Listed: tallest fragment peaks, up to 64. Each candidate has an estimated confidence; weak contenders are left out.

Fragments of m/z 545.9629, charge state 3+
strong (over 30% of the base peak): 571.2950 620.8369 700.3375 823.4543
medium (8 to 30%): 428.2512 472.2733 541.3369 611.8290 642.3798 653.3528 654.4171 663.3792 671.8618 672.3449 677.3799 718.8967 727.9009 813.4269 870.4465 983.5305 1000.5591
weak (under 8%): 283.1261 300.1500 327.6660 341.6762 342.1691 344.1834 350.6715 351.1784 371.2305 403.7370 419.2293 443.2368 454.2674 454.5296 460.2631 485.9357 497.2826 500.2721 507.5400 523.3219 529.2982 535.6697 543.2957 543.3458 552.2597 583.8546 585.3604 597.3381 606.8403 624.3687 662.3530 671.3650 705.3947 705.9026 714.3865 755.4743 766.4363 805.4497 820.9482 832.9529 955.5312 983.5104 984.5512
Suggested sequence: ATRGGQELGLKEITY
How sure: secure, 99%
Competing matches: -
Mods: none | Calculated monoisotopic mass: 1634.8628 Da | Precursor error: +2.5 ppm | Share of listed intensity explained: 64% | Backbone bonds with an ion: 9 of 14 | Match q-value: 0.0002 | Precursor neutral mass: 1634.867 Da
Matched peaks: y(2) 283.1261; internal-EIT 344.1834; b(7)^2 350.6715; internal-LKE 371.2305; internal-GLKE 428.2512; b(5) 443.2368; y(8)-NH3^2 460.2631; b(6) 571.2950; b(12)-H2O^2 611.8290; b(12)^2 620.8369; y(5) 653.3528; a(7) 672.3449; b(13)^2 677.3799; b(7) 700.3375; b(14)-H2O^2 718.8967; b(14)^2 727.9009; y(6) 766.4363; y(7)-H2O 805.4497; b(8) 813.4269; y(7) 823.4543; b(9) 870.4465; a(10) 955.5312; b(10) 983.5305

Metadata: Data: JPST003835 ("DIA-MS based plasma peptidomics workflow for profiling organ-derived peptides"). The sample was obtained from Mus musculus. Conditions of this sample: material: kidney; extract: endogenous peptide extract. Protease: none. Instrument: timsTOF HT.